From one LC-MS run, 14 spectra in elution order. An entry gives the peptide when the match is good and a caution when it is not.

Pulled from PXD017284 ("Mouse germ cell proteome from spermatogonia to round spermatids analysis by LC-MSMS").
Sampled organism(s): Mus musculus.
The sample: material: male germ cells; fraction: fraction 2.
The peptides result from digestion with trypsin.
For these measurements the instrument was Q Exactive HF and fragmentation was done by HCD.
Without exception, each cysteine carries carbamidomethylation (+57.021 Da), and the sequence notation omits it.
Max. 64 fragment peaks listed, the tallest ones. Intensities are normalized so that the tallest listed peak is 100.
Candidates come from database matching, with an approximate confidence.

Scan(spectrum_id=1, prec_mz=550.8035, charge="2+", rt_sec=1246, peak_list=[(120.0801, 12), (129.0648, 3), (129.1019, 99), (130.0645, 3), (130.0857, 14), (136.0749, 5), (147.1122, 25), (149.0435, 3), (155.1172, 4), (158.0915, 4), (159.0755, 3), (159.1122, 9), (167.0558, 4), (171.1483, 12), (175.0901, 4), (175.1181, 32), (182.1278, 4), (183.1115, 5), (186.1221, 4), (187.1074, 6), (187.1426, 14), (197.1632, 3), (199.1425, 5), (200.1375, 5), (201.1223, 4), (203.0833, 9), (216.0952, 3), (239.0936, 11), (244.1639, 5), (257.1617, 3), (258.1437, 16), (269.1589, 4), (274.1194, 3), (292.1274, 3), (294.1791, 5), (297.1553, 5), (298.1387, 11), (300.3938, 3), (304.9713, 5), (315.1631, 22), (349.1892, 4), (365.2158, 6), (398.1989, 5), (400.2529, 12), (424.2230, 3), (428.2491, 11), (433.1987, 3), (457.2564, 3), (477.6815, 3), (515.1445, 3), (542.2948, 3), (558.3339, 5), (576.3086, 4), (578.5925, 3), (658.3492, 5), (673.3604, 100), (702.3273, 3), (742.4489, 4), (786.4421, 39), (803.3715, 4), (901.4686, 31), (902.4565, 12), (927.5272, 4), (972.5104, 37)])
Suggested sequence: KADLPSNVTR
ID confidence: 99%
Lower-ranked matches: n/a
Theoretical neutral mass: 1099.5986 Da
From protein: DNA-dependent protein kinase catalytic subunit (Prkdc, P97313)
Neutral mass: 1099.592 Da
Residues the ladder does not order: S6-T9
Explained peaks: 158.0915 y1-NH3+; 175.1181 y1+; 182.1278 b2-H2O+; 183.1115 b2-NH3+; 200.1375 b2+; 201.1223 int VT; 297.1553 b3-H2O+; 298.1387 b3-NH3+; 315.1631 b3+; 398.1989 int PSNV; 400.2529 a4+; 428.2491 b4+; 542.2948 p-NH3++; 576.3086 y5+; 673.3604 y6+; 786.4421 y7+; 901.4686 y8+; 972.5104 y9+

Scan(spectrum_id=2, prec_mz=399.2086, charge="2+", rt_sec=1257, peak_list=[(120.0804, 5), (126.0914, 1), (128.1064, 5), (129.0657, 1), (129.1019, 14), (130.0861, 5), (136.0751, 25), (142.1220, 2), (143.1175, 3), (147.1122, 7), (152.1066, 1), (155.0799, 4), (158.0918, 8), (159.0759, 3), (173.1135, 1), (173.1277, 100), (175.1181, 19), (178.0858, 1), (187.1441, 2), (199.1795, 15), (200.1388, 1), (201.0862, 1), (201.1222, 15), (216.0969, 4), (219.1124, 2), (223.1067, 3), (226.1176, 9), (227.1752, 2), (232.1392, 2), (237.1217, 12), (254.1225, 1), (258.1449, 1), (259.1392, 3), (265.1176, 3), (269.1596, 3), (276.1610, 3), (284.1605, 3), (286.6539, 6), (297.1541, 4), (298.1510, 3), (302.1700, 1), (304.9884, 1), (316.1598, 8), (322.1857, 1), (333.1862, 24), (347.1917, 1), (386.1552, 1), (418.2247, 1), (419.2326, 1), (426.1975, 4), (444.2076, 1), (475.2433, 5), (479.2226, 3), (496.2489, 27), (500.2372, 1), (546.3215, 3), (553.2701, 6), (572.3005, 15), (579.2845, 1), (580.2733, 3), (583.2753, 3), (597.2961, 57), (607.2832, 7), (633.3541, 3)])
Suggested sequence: SLTYGTR
ID confidence: 98%
Lower-ranked matches: n/a
Theoretical neutral mass: 796.4079 Da
From protein: X-ray repair cross-complementing protein 6 (Xrcc6, P23475)
Neutral mass: 796.403 Da
Residues the ladder does not order: S1-L2, G5-T6
Explained peaks: 136.0751 immonium Y; 158.0918 y1-NH3+; 159.0759 int GT; 173.1277 a2+; 175.1181 y1+; 201.1222 b2+; 237.1217 int TY-CO; 259.1392 y2-NH3+; 265.1176 int TY; 284.1605 b3-H2O+; 302.1700 b3+; 316.1598 y3-NH3+; 333.1862 y3+; 479.2226 y4-NH3+; 496.2489 y4+; 579.2845 y5-H2O+; 580.2733 y5-NH3+; 597.2961 y5+

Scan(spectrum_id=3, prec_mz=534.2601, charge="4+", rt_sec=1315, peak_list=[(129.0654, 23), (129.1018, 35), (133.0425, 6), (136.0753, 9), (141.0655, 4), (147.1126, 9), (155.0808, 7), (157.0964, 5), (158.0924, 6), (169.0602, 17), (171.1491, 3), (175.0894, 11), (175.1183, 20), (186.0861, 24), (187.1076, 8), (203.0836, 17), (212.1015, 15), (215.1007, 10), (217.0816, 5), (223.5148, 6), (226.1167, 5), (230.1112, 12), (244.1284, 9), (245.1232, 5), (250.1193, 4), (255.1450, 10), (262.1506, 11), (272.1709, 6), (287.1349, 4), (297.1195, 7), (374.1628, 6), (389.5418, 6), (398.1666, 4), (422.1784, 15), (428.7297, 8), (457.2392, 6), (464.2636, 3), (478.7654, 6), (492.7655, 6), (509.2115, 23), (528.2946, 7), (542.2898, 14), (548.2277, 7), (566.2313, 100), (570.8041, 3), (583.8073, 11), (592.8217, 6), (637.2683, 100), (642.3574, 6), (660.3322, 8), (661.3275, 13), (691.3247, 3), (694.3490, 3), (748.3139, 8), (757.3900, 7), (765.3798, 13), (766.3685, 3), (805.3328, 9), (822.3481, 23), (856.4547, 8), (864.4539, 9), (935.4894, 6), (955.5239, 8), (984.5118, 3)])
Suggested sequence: KDGNKVDVVGATQGQAGSCSR
ID confidence: 99%
Lower-ranked matches: n/a
Theoretical neutral mass: 2133.0233 Da
From protein: Eukaryotic translation initiation factor 4B (Eif4b, Q8BGD9)
Neutral mass: 2133.011 Da
Residues the ladder does not order: K1-D2, G3-V6, G10-A11
Explained peaks: 129.0654 int GA; 129.1018 int VG-CO; 133.0425 immonium C(cam); 157.0964 int VG; 158.0924 y1-NH3+; 175.1183 y1+; 186.0861 int QG; 187.1076 int VD-CO; 203.0836 y3-NH3++; 212.1015 int TQ-H2O; 215.1007 int VD; 226.1167 b2-H2O+; 230.1112 int TQ; 244.1284 b2+; 245.1232 y2-NH3+; 262.1506 y2+; 287.1349 int TQG; 374.1628 y7-H2O++; 398.1666 b4-NH3+; 422.1784 y3+; 428.7297 b8++; 457.2392 b14+++; 509.2115 y4+; 542.2898 b11++; 548.2277 y5-H2O+; 566.2313 y5+; 583.8073 b12-H2O++; 592.8217 b12++; 637.2683 y6+; 642.3574 b6+; 748.3139 y7-NH3+; 757.3900 b7+; 805.3328 y8-NH3+; 822.3481 y8+; 856.4547 b8+; 955.5239 b9+

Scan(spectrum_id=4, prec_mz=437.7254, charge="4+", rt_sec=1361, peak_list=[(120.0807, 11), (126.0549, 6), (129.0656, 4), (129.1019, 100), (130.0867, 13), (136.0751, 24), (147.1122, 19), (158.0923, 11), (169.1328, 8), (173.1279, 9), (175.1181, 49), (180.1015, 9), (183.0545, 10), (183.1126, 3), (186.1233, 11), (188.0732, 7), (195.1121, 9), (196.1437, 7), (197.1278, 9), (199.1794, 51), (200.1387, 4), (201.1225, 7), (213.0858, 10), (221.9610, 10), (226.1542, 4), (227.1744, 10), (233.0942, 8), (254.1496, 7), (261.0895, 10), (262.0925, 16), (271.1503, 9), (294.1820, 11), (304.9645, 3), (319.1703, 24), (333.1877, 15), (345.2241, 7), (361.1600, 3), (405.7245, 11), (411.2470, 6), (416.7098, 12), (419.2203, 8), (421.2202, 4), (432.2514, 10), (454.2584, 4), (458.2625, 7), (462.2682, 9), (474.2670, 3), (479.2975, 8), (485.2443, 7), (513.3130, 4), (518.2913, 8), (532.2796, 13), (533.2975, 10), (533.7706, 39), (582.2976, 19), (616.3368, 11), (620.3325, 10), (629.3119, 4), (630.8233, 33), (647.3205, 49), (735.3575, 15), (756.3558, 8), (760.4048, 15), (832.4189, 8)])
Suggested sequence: MEVKPPPGRPQPDSGR
ID confidence: 99%
Lower-ranked matches: n/a
Theoretical neutral mass: 1746.8835 Da
From protein: Heterogeneous nuclear ribonucleoprotein A3 (Hnrnpa3, Q8BG05)
Neutral mass: 1746.872 Da
Residues the ladder does not order: M1-E2, V3-K4, G8-R9, P10-D13, S14-G15
Explained peaks: 158.0923 y1-NH3+; 175.1181 y1+; 233.0942 a2+; 261.0895 b2+; 319.1703 y3+; 485.2443 y9++; 533.7706 y10++; 582.2976 y11++; 630.8233 y12++; 756.3558 y7+

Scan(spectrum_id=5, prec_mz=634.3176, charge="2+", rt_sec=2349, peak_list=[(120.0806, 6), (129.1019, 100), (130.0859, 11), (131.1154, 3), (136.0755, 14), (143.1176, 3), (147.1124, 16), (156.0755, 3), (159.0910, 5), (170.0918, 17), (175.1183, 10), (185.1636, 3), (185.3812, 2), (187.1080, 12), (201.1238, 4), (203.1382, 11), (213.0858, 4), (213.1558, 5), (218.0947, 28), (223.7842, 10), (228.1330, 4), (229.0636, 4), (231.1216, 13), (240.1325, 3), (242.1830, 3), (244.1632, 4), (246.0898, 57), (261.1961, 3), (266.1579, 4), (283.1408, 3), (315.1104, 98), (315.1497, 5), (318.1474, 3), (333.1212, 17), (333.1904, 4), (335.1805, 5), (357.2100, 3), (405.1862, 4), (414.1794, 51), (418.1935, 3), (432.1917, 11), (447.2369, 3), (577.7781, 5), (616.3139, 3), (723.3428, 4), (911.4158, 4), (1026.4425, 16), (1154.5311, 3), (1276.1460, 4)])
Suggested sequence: IKDSTFENWK
ID confidence: 90%
Lower-ranked matches: n/a
Theoretical neutral mass: 1266.6245 Da
Neutral mass: 1266.621 Da
Residues the ladder does not order: S4-T5, F6-E7
Explained peaks: 120.0806 immonium F; 129.1019 y1-H2O+; 130.0859 y1-NH3+; 147.1124 y1+; 159.0910 immonium W; 242.1830 b2+; 333.1904 y2+; 357.2100 b3+; 447.2369 y3+; 577.7781 y9++; 723.3428 y5+; 911.4158 y7+; 1026.4425 y8+; 1154.5311 y9+

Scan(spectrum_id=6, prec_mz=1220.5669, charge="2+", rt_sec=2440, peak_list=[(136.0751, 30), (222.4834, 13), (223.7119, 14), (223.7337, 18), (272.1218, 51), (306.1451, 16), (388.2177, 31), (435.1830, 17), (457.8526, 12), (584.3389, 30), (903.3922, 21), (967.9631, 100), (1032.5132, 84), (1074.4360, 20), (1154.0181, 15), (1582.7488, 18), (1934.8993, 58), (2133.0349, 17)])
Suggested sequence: EAAYAPPASGNQNHPGMYPVSGPK
ID confidence: 90%
Lower-ranked matches: n/a
Theoretical neutral mass: 2439.1277 Da
From protein: Lipoma-preferred partner homolog (Lpp, Q8BFW7)
Neutral mass: 2439.119 Da
Residues the ladder does not order: E1-A3, P6-S9, G10-H14, P15-Y18, P19-V20, S21-K24
Explained peaks: 136.0751 immonium Y; 272.1218 b3+; 306.1451 int AAY; 388.2177 y4+; 435.1830 b4+; 584.3389 y6+; 967.9631 y19++; 1032.5132 y10+; 1582.7488 y15+; 1934.8993 y19+

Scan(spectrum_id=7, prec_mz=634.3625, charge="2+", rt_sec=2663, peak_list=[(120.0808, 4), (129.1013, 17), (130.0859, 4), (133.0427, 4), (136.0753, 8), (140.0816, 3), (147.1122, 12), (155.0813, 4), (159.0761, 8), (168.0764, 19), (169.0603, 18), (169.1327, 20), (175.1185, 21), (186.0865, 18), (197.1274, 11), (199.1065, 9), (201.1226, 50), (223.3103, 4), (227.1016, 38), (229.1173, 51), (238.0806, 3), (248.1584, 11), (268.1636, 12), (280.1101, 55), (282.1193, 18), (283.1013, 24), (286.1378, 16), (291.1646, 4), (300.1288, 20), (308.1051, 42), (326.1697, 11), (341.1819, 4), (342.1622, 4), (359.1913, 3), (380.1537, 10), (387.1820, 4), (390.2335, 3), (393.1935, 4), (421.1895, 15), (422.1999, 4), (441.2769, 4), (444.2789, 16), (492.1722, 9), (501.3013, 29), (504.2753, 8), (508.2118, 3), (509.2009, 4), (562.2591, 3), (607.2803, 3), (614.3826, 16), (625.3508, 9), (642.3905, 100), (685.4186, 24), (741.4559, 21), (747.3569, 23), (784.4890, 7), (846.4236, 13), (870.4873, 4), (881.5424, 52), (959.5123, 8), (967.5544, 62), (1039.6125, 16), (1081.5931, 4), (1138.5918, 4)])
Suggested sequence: VEGTPVALGPVTK
ID confidence: 99%
Lower-ranked matches: n/a
Theoretical neutral mass: 1266.7184 Da
From protein: Transcription initiation factor TFIID subunit 4B (Taf4b, G5E8Z2)
Neutral mass: 1266.710 Da
Residues the ladder does not order: V1-E2, P10-V11
Explained peaks: 129.1013 y1-H2O+; 130.0859 y1-NH3+; 147.1122 y1+; 201.1226 a2+; 229.1173 b2+; 248.1584 y2+; 268.1636 int PVA; 286.1378 b3+; 359.1913 a4+; 387.1820 b4+; 441.2769 y9++; 444.2789 y4+; 501.3013 y5+; 614.3826 y6+; 625.3508 p-H2O++; 685.4186 y7+; 784.4890 y8+; 881.5424 y9+; 1039.6125 y11+
Probable co-eluting peptide: CFIVGADNVGSK, 2+, precursor 633.81. Ions: 291.1646 y3+; 308.1051 b2+; 390.2335 y4+; 421.1895 b3+; 504.2753 y5+; 747.3569 y8+; 846.4236 y9+; 959.5123 y10+

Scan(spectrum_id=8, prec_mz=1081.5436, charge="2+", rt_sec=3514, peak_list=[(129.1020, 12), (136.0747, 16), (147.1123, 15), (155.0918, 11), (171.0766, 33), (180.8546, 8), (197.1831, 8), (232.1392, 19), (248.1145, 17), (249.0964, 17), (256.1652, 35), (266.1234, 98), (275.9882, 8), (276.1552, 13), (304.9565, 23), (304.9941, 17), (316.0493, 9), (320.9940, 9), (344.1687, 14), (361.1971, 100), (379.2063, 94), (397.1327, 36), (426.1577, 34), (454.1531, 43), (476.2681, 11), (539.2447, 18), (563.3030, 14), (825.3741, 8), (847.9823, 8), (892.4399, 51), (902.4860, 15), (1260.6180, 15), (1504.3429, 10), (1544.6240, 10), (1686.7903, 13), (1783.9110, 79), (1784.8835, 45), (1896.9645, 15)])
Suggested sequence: HQLPPLQTNACPELSSLEK
ID confidence: 90%
Lower-ranked matches: n/a
Theoretical neutral mass: 2161.0838 Da
From protein: Protein HEXIM1 (Hexim1, Q8R409)
Neutral mass: 2161.073 Da
Residues the ladder does not order: H1-Q2, P5-C11, P12-L14, S15-L17
Explained peaks: 129.1020 y1-H2O+; 147.1123 y1+; 248.1145 b2-H2O+; 249.0964 b2-NH3+; 266.1234 b2+; 276.1552 y2+; 361.1971 b3-H2O+; 379.2063 b3+; 476.2681 b4+; 563.3030 y5+; 892.4399 y16++; 902.4860 y8+; 1260.6180 b11+; 1783.9110 y16+; 1896.9645 y17+

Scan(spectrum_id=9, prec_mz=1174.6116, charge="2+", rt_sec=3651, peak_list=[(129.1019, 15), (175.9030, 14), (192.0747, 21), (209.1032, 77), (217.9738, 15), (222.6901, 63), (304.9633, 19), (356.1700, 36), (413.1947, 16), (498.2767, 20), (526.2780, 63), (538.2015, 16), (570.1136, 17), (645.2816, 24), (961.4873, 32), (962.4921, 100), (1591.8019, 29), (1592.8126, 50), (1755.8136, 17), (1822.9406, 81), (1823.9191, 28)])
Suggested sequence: AHFGLPSVETEEVEGRPPIGVK
ID confidence: 60%
Lower-ranked matches: n/a
Neutral mass: 2347.209 Da
Explained peaks: 129.1019 y1-H2O+; 209.1032 b2+; 356.1700 b3+; 413.1947 b4+; 526.2780 b5+; 1822.9406 y17+

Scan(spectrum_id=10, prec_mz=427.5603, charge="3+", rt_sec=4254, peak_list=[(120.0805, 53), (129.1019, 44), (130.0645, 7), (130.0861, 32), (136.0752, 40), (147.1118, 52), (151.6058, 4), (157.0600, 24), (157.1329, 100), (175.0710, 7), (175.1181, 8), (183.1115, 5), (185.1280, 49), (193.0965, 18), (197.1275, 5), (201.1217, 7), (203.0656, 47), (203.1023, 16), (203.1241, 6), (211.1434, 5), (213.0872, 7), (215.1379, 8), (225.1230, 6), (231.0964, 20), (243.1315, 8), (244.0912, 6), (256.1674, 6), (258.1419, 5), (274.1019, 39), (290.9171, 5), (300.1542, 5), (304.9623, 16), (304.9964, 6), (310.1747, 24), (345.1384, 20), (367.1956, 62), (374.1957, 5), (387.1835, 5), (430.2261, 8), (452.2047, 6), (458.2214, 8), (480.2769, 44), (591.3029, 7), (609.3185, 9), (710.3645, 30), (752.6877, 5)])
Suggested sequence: ALSDALTELGYK
ID confidence: 99%
Lower-ranked matches: n/a
Theoretical neutral mass: 1279.6660 Da
From protein: Serine hydroxymethyltransferase, cytosolic (Shmt1, P50431)
Neutral mass: 1279.659 Da
Residues the ladder does not order: A1-L2, S3-D4
Explained peaks: 129.1019 y1-H2O+; 130.0861 y1-NH3+; 136.0752 immonium Y; 147.1118 y1+; 157.1329 a2+; 175.0710 int SD-CO; 183.1115 int LS-H2O; 185.1280 b2+; 197.1275 int LT-H2O; 201.1217 int LS; 203.0656 int SD; 203.1023 int TE-CO; 213.0872 int TE-H2O; 215.1379 int LT; 225.1230 int EL-H2O; 231.0964 int TE; 243.1315 int EL; 274.1019 int SDA; 300.1542 int DAL; 310.1747 y2+; 367.1956 y3+; 387.1835 b4+; 430.2261 a5+; 458.2214 b5+; 480.2769 y4+; 591.3029 y5-H2O+; 609.3185 y5+; 710.3645 y6+

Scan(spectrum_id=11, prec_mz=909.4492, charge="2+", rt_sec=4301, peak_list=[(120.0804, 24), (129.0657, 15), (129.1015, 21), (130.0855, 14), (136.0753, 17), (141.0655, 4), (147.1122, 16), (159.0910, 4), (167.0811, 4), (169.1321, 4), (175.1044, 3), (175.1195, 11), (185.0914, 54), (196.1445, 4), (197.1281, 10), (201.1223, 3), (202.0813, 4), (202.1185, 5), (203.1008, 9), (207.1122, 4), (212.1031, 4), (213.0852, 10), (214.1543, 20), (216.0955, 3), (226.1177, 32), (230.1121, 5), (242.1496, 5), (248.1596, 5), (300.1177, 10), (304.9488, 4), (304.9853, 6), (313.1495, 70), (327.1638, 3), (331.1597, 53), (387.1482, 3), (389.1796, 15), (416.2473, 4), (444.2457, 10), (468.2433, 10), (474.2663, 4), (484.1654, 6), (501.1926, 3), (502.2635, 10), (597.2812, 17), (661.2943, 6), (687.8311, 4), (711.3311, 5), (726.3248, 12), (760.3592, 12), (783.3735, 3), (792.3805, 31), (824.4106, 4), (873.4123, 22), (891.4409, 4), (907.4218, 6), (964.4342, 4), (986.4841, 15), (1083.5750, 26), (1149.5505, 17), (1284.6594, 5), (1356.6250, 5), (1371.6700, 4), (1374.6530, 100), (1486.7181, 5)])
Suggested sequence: TTQIPQYLFEEGYTK
ID confidence: 99%
Lower-ranked matches: n/a
Theoretical neutral mass: 1816.8883 Da
Neutral mass: 1816.884 Da
Residues the ladder does not order: P5-Q6, G12-Y13
Explained peaks: 120.0804 immonium F; 129.1015 y1-H2O+; 130.0855 y1-NH3+; 136.0753 immonium Y; 147.1122 y1+; 175.1044 a2+; 185.0914 b2-H2O+; 202.1185 int TQ-CO; 203.1008 b2+; 212.1031 int TQ-H2O; 214.1543 int QI-CO; 226.1177 int PQ; 230.1121 int TQ; 242.1496 int QI; 248.1596 y2+; 313.1495 b3-H2O+; 331.1597 b3+; 389.1796 int PQY; 416.2473 a4+; 444.2457 b4+; 468.2433 y4+; 502.2635 int IPQY; 597.2812 y5+; 687.8311 y11++; 726.3248 y6+; 873.4123 y7+; 986.4841 y8+; 1149.5505 y9+; 1356.6250 y11-H2O+; 1374.6530 y11+

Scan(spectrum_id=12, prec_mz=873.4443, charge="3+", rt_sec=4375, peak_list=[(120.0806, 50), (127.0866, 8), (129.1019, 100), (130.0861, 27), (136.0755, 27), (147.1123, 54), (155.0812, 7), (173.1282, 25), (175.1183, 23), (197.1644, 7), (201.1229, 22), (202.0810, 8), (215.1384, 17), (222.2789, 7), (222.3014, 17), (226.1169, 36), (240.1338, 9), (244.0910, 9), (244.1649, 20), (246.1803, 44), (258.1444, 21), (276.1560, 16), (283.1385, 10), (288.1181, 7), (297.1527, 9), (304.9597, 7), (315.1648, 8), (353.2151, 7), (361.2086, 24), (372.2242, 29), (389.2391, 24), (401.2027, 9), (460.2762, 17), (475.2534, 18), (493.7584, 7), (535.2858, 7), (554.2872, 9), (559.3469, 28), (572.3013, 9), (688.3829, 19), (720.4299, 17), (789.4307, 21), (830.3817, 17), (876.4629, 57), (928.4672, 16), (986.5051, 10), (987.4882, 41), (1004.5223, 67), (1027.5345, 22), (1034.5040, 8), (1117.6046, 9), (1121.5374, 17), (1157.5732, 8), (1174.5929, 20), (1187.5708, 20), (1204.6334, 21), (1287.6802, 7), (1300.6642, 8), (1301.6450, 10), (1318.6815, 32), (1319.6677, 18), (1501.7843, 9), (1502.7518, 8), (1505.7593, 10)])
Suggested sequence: LSGPQAFDKNEINSIQSTEGLLEK
ID confidence: 99%
Lower-ranked matches: n/a
Theoretical neutral mass: 2617.3235 Da
From protein: Mediator of RNA polymerase II transcription subunit 17 (Med17, Q8VCD5)
Neutral mass: 2617.311 Da
Residues the ladder does not order: L1-S2, P4-A6, F7-E11, G20-L21
Explained peaks: 120.0806 immonium F; 127.0866 int GP-CO; 129.1019 y1-H2O+; 130.0861 y1-NH3+; 147.1123 y1+; 155.0812 int GP; 173.1282 a2+; 201.1229 b2+; 202.0810 int NS; 226.1169 int PQ; 240.1338 b3-H2O+; 244.0910 int NE; 258.1444 b3+; 276.1560 y2+; 283.1385 int GPQ; 288.1181 int TEG; 297.1527 int PQA; 315.1648 int INS; 389.2391 y3+; 401.2027 int TEGL; 493.7584 y9-H2O++; 554.2872 b6+; 559.3469 y5+; 688.3829 y6+; 789.4307 y7+; 876.4629 y8+; 986.5051 y9-H2O+; 987.4882 y9-NH3+; 1004.5223 y9+; 1117.6046 y10+; 1187.5708 b11+; 1204.6334 y11+; 1300.6642 b12+; 1301.6450 y12-NH3+; 1318.6815 y12+

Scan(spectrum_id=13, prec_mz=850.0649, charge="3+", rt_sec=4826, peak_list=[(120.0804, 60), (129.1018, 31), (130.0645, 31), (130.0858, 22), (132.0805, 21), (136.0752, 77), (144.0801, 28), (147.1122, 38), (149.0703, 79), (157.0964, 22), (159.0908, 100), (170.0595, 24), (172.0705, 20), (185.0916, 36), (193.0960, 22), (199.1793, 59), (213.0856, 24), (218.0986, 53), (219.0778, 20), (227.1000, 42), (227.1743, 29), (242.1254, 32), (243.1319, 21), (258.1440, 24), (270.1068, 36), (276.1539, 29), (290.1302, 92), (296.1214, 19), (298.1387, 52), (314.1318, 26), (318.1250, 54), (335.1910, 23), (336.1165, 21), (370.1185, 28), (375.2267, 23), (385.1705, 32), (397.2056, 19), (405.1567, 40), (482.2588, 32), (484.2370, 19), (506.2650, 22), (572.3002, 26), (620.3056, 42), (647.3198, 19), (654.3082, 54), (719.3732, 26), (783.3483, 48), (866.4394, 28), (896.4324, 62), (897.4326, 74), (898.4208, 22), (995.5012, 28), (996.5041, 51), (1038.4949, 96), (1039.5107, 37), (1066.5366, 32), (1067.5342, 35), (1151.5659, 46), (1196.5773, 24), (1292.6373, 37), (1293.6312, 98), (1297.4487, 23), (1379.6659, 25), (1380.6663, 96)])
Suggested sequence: ILQSSSEVGYDAM[+15.9949]LGDFVNMVEK
ID confidence: 90%
Lower-ranked matches: n/a
Theoretical neutral mass: 2547.1873 Da
From protein: 60 kDa heat shock protein, mitochondrial (Hspd1, P63038)
Neutral mass: 2547.173 Da
Residues the ladder does not order: Q3-M13, G15-D16
Explained peaks: 120.0804 immonium F; 129.1018 y1-H2O+; 130.0858 y1-NH3+; 136.0752 immonium Y; 147.1122 y1+; 199.1793 a2+; 227.1743 b2+; 258.1440 y2-H2O+; 276.1539 y2+; 336.1165 int GYD; 375.2267 y3+; 506.2650 y4+; 620.3056 y5+; 719.3732 y6+; 866.4394 y7+; 1038.4949 y9+; 1151.5659 y10+

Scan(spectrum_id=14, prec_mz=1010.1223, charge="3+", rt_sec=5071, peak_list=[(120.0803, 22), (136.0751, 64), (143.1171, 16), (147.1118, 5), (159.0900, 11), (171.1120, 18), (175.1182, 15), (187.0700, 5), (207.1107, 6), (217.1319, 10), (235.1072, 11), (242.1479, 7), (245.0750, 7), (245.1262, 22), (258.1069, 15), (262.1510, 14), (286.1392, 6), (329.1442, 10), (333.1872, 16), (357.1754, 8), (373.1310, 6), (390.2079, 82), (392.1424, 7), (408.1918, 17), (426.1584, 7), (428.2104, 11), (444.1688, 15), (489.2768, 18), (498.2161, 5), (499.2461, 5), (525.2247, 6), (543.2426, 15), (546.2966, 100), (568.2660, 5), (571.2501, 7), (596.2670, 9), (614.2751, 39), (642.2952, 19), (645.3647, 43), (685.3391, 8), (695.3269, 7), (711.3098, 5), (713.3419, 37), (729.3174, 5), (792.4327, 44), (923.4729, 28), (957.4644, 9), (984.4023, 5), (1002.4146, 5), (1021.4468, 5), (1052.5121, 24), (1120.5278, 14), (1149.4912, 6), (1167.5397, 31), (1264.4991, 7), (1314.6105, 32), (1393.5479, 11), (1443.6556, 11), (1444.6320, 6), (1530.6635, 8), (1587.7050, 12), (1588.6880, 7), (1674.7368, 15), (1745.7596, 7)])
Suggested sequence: AVAGEADVPFYYASGSEFDEMFVGVGASR
ID confidence: 99%
Lower-ranked matches: n/a
Theoretical neutral mass: 3027.3597 Da
From protein: ATP-dependent zinc metalloprotease YME1L1 (Yme1l1, O88967)
Neutral mass: 3027.345 Da
Residues the ladder does not order: A1-V2, G4-E5, P9-F10, G15-S16
Explained peaks: 120.0803 immonium F; 136.0751 immonium Y; 143.1171 a2+; 171.1120 b2+; 175.1182 y1+; 187.0700 int GE; 207.1107 int YA-CO; 235.1072 int YA; 242.1479 b3+; 245.0750 int DE; 245.1262 y2-NH3+; 258.1069 int AGE; 262.1510 y2+; 286.1392 int ADV; 329.1442 int AGEA; 333.1872 y3+; 357.1754 int VAGE; 373.1310 int GEAD; 390.2079 y4+; 392.1424 int EFD; 408.1918 int PFY; 428.2104 b5+; 489.2768 y5+; 499.2461 b6+; 546.2966 y6+; 571.2501 int PFYY; 596.2670 b7-H2O+; 614.2751 b7+; 645.3647 y7+; 695.3269 b8-H2O+; 713.3419 b8+; 729.3174 int PFYYAS; 792.4327 y8+; 923.4729 y9+; 957.4644 b10+; 1052.5121 y10+; 1120.5278 b11+; 1167.5397 y11+; 1314.6105 y12+; 1443.6556 y13+; 1587.7050 y15+; 1674.7368 y16+; 1745.7596 y17+